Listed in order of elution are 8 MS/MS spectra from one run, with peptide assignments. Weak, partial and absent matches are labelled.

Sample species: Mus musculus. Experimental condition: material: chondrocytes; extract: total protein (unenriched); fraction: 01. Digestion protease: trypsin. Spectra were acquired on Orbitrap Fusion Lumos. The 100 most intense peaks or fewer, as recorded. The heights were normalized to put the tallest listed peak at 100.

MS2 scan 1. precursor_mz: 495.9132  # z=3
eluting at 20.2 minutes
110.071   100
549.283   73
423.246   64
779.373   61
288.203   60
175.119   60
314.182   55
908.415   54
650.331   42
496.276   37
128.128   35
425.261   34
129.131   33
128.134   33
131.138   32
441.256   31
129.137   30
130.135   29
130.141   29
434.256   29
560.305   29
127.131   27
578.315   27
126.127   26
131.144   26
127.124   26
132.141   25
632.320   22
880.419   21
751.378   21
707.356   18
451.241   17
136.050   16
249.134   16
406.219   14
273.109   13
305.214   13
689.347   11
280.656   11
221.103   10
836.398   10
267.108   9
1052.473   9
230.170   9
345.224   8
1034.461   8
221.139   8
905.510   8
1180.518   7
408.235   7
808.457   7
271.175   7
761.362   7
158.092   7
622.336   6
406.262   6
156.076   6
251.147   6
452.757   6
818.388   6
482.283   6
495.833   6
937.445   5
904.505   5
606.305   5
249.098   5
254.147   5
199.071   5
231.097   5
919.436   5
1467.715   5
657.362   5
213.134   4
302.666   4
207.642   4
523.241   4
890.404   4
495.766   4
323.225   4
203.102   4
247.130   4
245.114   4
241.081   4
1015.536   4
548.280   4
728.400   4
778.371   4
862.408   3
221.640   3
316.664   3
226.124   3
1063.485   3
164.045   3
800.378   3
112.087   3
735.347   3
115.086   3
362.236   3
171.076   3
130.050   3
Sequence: [+304.2071]-EDTEEH[+15.9949]HLR [toss-up, 55%]; else [+304.2071]-EDTEEHH[+15.9949]LR [long shot, 20%]; else other [long shot, 25%]
The site of the modification is ambiguous.
Ion assignments, assuming the first: 175.119 is y1 | 288.203 is y2 | 425.261 is y3 | 213.134 is y3++ | 578.315 is y4 | 707.356 is y5 | 836.398 is y6 | 937.445 is y7 | 1052.473 is y8 | 434.256 is b1 | 549.283 is b2 | 650.331 is b3 | 779.373 is b4 | 908.415 is b5 | 158.092 is y1-NH3 | 271.175 is y2-NH3 | 408.235 is y3-NH3 | 560.305 is y4-H2O | 689.347 is y5-H2O | 818.388 is y6-H2O | 919.436 is y7-H2O | 1034.461 is y8-H2O | 632.320 is b3-H2O | 761.362 is b4-H2O | 890.404 is b5-H2O | 1180.518 is b7-H2O | 406.262 is a1 | 622.336 is a3 | 751.378 is a4 | 880.419 is a5 | 203.102 is int TE-CO | 231.097 is int TE | 251.147 is int HL | 110.071 is H immonium | 112.087 is R-NH3 immonium | 305.214 is intact tag | 126.127 is tag reporter | 127.124 is tag reporter | 127.131 is tag reporter | 128.128 is tag reporter | 128.134 is tag reporter | 129.131 is tag reporter | 129.137 is tag reporter | 130.135 is tag reporter | 130.141 is tag reporter | 131.138 is tag reporter | 131.144 is tag reporter | 132.141 is tag reporter

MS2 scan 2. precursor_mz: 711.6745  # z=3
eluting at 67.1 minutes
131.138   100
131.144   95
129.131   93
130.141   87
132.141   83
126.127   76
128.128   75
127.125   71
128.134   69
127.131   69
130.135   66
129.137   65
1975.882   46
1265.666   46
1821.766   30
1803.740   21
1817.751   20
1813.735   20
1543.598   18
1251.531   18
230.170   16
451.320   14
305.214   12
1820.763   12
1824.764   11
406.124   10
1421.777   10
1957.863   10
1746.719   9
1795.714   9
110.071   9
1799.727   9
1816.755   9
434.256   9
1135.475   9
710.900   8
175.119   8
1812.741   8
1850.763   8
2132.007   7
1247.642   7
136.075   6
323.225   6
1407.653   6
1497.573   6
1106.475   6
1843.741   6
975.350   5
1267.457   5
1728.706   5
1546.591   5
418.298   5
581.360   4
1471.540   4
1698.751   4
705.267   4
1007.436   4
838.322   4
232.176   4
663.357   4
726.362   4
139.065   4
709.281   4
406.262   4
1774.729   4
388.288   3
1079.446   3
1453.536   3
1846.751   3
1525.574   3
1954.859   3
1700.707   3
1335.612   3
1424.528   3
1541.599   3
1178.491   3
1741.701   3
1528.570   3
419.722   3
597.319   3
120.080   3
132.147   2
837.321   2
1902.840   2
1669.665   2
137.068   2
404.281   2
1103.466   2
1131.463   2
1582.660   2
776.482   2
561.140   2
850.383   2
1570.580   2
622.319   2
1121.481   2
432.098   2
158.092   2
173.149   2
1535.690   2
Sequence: no peptide assigned

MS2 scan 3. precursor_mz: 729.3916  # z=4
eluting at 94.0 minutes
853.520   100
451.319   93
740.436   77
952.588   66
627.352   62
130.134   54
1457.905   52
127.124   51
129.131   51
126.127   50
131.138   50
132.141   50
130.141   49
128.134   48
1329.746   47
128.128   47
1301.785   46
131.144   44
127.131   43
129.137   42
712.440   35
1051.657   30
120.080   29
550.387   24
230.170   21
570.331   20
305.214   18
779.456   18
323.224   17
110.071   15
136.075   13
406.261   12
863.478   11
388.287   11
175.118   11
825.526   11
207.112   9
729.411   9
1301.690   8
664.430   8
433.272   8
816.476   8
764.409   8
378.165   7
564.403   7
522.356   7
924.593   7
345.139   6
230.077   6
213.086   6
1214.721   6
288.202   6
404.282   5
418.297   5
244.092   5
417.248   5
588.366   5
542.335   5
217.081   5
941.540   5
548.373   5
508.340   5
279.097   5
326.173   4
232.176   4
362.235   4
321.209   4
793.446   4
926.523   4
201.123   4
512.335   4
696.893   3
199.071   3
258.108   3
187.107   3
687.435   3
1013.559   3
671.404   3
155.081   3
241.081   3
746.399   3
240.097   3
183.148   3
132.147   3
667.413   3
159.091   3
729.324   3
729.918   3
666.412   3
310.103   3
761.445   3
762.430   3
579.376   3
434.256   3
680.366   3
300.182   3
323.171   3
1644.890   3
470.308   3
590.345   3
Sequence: [+304.2071]-GAHGIIVVYDVTDQESFN[+0.9840]NVK[+304.2071] [likely, 80%]; else [+304.2071]-GAHGIIVVYDVTDQESFNN[+0.9840]VK[+304.2071] [long shot, 15%]
The site of the modification is ambiguous.
Ion assignments, assuming the first: 451.319 is y1 | 550.387 is y2 | 664.430 is y3 | 779.456 is y4 | 926.523 is y5 | 1013.559 is y6 | 362.235 is b1 | 433.272 is b2 | 570.331 is b3 | 627.352 is b4 | 740.436 is b5 | 853.520 is b6 | 952.588 is b7 | 1051.657 is b8 | 1214.721 is b9 | 1329.746 is b10 | 1644.890 is b13 | 761.445 is y4-H2O | 762.430 is y4-NH3 | 542.335 is a3 | 712.440 is a5 | 825.526 is a6 | 924.593 is a7 | 199.071 is int TD-H2O | 201.123 is int VT | 217.081 is int TD | 230.077 is int N[+0.9840]N | 240.097 is int QE-H2O | 244.092 is int DQ | 258.108 is int QE | 279.097 is int YD | 345.139 is int TDQ | 378.165 is int VYD | 110.071 is H immonium | 120.080 is F immonium | 136.075 is Y immonium | 305.214 is intact tag | 126.127 is tag reporter | 127.124 is tag reporter | 127.131 is tag reporter | 128.128 is tag reporter | 128.134 is tag reporter | 129.131 is tag reporter | 129.137 is tag reporter | 130.134 is tag reporter | 130.141 is tag reporter | 131.138 is tag reporter | 131.144 is tag reporter | 132.141 is tag reporter | 132.147 is tag reporter

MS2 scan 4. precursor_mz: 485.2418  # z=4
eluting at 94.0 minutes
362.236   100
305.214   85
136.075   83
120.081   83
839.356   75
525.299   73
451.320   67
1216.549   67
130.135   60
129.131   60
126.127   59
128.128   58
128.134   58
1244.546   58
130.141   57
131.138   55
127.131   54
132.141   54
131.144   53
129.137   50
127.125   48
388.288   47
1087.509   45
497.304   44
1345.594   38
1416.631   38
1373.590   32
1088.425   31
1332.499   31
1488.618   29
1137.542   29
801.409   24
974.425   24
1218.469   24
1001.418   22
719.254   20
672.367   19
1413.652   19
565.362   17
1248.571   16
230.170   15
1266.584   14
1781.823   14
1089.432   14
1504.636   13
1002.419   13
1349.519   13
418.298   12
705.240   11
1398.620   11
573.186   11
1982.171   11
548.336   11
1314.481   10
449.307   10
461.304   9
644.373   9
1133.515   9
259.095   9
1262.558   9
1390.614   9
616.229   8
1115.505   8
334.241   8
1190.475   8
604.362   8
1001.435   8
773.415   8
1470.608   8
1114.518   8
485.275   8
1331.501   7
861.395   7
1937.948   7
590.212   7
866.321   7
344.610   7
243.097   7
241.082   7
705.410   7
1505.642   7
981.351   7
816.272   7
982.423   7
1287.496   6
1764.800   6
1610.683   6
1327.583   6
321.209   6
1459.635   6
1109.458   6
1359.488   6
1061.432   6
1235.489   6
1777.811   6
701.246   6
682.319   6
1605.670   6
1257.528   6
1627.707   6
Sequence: [+304.2071]-GYFEYIEENK[+304.2071] with a calcium ion in place of two protons (+37.947 Da); the site is not settled [very likely, 90%]
Ion assignments: 451.320 is y1 | 565.362 is y2 | 861.395 is y4 | 1137.542 is y6 | 1266.584 is y7 | 1413.652 is y8 | 362.236 is b1 | 525.299 is b2 | 672.367 is b3 | 801.409 is b4 | 1244.546 is b7 | 1373.590 is b8 | 548.336 is y2-NH3 | 1248.571 is y7-H2O | 1470.608 is b9-NH3 | 334.241 is a1 | 497.304 is a2 | 644.373 is a3 | 773.415 is a4 | 1216.549 is a7 | 1345.594 is a8 | 1937.948 is parent | 573.186 is int EYIE[+37.9469] | 120.081 is F immonium | 136.075 is Y immonium | 305.214 is intact tag | 126.127 is tag reporter | 127.125 is tag reporter | 127.131 is tag reporter | 128.128 is tag reporter | 128.134 is tag reporter | 129.131 is tag reporter | 129.137 is tag reporter | 130.135 is tag reporter | 130.141 is tag reporter | 131.138 is tag reporter | 131.144 is tag reporter | 132.141 is tag reporter

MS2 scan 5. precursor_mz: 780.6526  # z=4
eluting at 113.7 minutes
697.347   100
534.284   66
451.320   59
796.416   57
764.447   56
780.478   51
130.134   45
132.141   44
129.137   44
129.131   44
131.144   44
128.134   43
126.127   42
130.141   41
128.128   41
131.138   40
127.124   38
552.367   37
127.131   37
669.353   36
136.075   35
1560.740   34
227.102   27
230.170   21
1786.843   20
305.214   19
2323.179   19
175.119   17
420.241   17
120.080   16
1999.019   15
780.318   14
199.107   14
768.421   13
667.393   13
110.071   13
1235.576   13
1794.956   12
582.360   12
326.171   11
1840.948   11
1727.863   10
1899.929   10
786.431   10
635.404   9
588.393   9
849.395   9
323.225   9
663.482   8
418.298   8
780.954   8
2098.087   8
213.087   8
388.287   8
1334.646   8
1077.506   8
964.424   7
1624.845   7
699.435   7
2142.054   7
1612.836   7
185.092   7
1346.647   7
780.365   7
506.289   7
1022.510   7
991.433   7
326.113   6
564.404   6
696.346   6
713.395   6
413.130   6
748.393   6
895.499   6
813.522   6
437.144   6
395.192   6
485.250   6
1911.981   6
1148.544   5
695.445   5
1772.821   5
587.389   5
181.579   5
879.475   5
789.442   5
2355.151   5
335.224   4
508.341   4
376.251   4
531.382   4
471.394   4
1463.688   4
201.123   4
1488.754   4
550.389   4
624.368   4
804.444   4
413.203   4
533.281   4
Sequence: [+304.2071]-DNYVPEVSALDQEIIEVDPDTK[+304.2071] plus a sodium ion in place of a proton (+21.982 Da), site not determined [very likely, 90%]
Ion assignments: 451.320 is y1 | 552.367 is y2 | 667.393 is y3 | 764.447 is y4 | 879.475 is y5 | 1612.836 is y11 | 1727.863 is y12 | 1840.948 is y13 | 1911.981 is y14 | 1999.019 is y15 | 2098.087 is y16 | 420.241 is b1 | 534.284 is b2 | 697.347 is b3 | 796.416 is b4 | 1022.510 is b6 | 1786.843 is b13 | 1899.929 is b14 | 2142.054 is b16 | 506.289 is a2 | 669.353 is a3 | 768.421 is a4 | 185.092 is int DP-CO | 199.107 is int PE-CO | 213.087 is int DP | 227.102 is int PE | 326.171 is int VPE | 413.203 is int PEVS | 136.075 is Y immonium | 305.214 is intact tag | 126.127 is tag reporter | 127.124 is tag reporter | 127.131 is tag reporter | 128.128 is tag reporter | 128.134 is tag reporter | 129.131 is tag reporter | 129.137 is tag reporter | 130.134 is tag reporter | 130.141 is tag reporter | 131.138 is tag reporter | 131.144 is tag reporter | 132.141 is tag reporter

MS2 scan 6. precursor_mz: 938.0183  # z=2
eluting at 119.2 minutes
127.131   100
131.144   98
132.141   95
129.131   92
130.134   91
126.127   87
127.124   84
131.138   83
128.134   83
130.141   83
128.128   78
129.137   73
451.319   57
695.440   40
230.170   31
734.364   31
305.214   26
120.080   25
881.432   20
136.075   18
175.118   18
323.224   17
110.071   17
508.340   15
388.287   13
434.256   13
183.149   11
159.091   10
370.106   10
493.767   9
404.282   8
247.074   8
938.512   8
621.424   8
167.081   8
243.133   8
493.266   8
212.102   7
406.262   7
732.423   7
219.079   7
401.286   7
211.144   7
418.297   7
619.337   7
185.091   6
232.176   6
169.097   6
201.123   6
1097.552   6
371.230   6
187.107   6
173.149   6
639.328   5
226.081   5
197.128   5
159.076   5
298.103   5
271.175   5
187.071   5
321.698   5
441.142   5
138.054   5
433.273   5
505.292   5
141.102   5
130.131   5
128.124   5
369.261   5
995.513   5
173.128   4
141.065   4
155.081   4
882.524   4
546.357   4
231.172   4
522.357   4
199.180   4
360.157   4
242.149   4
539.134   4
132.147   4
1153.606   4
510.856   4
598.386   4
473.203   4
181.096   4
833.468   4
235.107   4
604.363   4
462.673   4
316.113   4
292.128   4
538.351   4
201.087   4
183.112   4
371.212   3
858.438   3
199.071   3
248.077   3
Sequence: [+304.2071]-EANN[+0.9840]FLWPFK[+304.2071] [very likely, 95%]
Share of listed intensity explained: 73% | Residues whose order the peaks leave open: L6-W7
Ion assignments: 451.319 is y1 | 598.386 is y2 | 695.440 is y3 | 434.256 is b1 | 505.292 is b2 | 619.337 is b3 | 734.364 is b4 | 881.432 is b5 | 406.262 is a1 | 120.080 is F immonium | 159.091 is W immonium | 305.214 is intact tag | 126.127 is tag reporter | 127.124 is tag reporter | 127.131 is tag reporter | 128.124 is tag reporter | 128.128 is tag reporter | 128.134 is tag reporter | 129.131 is tag reporter | 129.137 is tag reporter | 130.131 is tag reporter | 130.134 is tag reporter | 130.141 is tag reporter | 131.138 is tag reporter | 131.144 is tag reporter | 132.141 is tag reporter | 132.147 is tag reporter

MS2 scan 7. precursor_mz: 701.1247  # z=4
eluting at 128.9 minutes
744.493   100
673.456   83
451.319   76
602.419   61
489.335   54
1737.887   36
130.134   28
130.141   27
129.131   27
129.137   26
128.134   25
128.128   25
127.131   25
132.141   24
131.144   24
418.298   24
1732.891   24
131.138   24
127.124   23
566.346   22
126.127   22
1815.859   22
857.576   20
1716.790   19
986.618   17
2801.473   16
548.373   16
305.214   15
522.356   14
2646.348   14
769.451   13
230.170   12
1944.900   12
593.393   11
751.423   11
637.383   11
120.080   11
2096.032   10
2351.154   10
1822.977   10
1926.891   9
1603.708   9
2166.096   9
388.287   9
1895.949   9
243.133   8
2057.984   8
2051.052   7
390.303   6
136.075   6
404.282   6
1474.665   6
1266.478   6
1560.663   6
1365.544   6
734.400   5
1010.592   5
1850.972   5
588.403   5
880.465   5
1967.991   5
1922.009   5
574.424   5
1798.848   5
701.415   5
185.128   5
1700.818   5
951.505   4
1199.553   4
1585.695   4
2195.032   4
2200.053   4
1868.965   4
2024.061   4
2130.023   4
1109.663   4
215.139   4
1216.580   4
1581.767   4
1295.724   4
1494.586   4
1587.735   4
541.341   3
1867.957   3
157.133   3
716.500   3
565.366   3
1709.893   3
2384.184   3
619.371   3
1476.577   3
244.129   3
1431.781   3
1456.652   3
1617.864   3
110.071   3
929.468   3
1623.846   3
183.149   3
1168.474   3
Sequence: [+304.2071]-IAIAALEVLEEENLAENADK[+304.2071], carrying a calcium ion in place of two protons (+37.947 Da) at an undetermined site [very likely, 90%]
Ion assignments: 451.319 is y1 | 566.346 is y2 | 637.383 is y3 | 751.423 is y4 | 880.465 is y5 | 951.505 is y6 | 1474.665 is y10 | 1603.708 is y11 | 1716.790 is y12 | 1815.859 is y13 | 1944.900 is y14 | 2057.984 is y15 | 2200.053 is y17 | 2384.184 is y19 | 418.298 is b1 | 489.335 is b2 | 602.419 is b3 | 673.456 is b4 | 744.493 is b5 | 857.576 is b6 | 986.618 is b7 | 1623.846 is b12 | 1737.887 is b13 | 1850.972 is b14 | 1922.009 is b15 | 2051.052 is b16 | 2351.154 is b19 | 619.371 is y3-H2O | 734.400 is y4-NH3 | 1456.652 is y10-H2O | 1585.695 is y11-H2O | 1926.891 is y14-H2O | 390.303 is a1 | 574.424 is a3 | 716.500 is a5 | 1709.893 is a13 | 1822.977 is a14 | 2801.473 is parent | 157.133 is int AI-CO | 185.128 is int AI | 215.139 is int LE-CO | 243.133 is int LE | 305.214 is intact tag | 126.127 is tag reporter | 127.124 is tag reporter | 127.131 is tag reporter | 128.128 is tag reporter | 128.134 is tag reporter | 129.131 is tag reporter | 129.137 is tag reporter | 130.134 is tag reporter | 130.141 is tag reporter | 131.138 is tag reporter | 131.144 is tag reporter | 132.141 is tag reporter

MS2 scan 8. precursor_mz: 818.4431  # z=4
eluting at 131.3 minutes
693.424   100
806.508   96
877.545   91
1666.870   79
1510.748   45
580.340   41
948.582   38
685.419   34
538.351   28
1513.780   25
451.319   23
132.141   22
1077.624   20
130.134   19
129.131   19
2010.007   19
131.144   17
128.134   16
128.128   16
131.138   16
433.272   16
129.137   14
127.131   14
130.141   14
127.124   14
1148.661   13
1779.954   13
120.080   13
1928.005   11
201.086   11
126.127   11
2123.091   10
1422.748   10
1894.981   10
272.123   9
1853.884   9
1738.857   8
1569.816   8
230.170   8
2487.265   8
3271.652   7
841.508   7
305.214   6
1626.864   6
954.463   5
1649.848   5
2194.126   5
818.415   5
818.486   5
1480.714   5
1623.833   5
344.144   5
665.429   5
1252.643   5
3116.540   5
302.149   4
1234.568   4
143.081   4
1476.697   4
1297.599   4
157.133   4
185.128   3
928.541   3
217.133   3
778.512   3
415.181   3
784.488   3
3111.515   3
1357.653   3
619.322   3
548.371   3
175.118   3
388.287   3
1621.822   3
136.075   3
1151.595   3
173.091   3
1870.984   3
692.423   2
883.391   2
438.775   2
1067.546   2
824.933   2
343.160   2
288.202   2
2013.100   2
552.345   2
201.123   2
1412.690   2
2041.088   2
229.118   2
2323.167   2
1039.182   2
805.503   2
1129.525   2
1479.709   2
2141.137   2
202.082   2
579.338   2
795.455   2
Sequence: no reliable match